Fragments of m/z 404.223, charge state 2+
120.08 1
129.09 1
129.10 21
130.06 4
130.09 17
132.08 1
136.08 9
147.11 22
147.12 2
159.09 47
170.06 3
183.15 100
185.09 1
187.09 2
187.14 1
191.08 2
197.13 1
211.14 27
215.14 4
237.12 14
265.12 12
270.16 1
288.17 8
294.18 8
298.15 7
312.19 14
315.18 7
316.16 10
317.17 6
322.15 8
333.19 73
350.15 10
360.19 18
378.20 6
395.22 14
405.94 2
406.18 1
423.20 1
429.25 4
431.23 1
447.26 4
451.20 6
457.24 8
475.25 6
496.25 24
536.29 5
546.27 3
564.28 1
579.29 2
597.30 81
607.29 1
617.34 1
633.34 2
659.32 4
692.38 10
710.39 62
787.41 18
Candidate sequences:
#1 PLTYWK	0.99
Formula: C41H58N8O9
Calculated monoisotopic mass: 806.4327 Da
Intensity explained: 89%
Bond coverage: 5 of 5
Protein match: Prolyl 3-hydroxylase 3 (P3H3, Q8IVL6)
Residues: 439-444
Protein's organism: Homo sapiens
Neutral mass: 806.431 Da
Residues the ladder does not order: none
Peak annotations:
147.11 → y1
333.19 → y2
496.25 → y3
597.30 → y4
710.39 → y5
211.14 → b2
312.19 → b3
475.25 → b4
129.10 → y1-H2O
130.09 → y1-NH3
315.18 → y2-H2O
316.16 → y2-NH3
579.29 → y4-H2O
692.38 → y5-H2O
294.18 → b3-H2O
457.24 → b4-H2O
183.15 → a2
447.26 → a4
395.22 → precursor-H2O 2+
187.14 → int. LT-CO
197.13 → int. LT-H2O
215.14 → int. LT
237.12 → int. TY-CO
265.12 → int. TY
322.15 → int. YW-CO
350.15 → int. YW
360.19 → int. LTY-H2O
378.20 → int. LTY
451.20 → int. TYW
564.28 → int. LTYW
136.08 → immonium Y
159.09 → immonium W

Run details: Sample origin: Homo sapiens. Proteolytic enzyme: trypsin. MS/MS fragmentation: HCD.